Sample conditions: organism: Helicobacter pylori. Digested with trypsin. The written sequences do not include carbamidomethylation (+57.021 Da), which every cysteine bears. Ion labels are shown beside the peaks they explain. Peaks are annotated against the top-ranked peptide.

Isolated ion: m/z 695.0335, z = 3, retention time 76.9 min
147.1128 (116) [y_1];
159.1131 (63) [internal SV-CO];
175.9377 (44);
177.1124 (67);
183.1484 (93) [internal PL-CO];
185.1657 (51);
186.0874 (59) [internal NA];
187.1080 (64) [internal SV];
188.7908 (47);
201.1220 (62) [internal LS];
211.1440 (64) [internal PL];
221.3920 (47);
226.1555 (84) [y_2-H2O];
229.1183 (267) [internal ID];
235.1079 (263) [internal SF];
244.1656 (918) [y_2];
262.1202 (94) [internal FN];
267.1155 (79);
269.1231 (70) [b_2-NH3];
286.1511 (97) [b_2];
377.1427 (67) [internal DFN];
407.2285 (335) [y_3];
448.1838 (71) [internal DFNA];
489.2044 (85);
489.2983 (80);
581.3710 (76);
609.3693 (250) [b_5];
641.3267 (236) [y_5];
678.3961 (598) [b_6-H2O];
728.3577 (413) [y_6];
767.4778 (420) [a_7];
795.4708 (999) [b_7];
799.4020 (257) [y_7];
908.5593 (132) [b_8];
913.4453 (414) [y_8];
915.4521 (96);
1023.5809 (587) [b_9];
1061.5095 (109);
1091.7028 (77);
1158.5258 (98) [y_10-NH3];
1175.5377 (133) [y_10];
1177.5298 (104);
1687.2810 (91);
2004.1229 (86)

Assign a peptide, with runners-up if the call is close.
{"ERPLLSVIDFNASSFYPK": "99%"}